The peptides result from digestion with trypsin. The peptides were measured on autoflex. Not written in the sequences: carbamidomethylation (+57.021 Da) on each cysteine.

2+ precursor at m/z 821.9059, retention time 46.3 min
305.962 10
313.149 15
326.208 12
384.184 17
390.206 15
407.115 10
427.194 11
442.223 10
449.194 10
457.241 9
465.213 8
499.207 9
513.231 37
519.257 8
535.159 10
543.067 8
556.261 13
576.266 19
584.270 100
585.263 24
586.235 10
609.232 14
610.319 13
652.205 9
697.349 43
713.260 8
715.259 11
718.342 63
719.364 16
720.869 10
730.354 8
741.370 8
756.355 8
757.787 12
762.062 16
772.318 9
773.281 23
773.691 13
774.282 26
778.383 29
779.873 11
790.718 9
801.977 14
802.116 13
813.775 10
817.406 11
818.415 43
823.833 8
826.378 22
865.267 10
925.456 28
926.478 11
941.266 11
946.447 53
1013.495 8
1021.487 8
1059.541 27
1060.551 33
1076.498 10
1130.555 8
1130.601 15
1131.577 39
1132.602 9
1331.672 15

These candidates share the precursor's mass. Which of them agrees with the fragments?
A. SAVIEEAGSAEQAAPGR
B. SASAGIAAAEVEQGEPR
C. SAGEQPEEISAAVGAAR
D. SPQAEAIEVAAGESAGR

D.

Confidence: high, 99%
What each peak is: 584.270 b6; 718.342 y8; 946.447 y10; 697.349 b7; 513.231 b5; 1060.551 y11 isotope; 778.383 y16++; 925.456 b9; 1059.541 y11; 826.378 b8; 576.266 y6; 384.184 b4; 313.149 b3; 390.206 y4; 1130.601 y12; 610.319 internal PQAEAI; 817.406 y9; 720.869 y15-H2O++; 519.257 y5; 465.213 y10-NH3++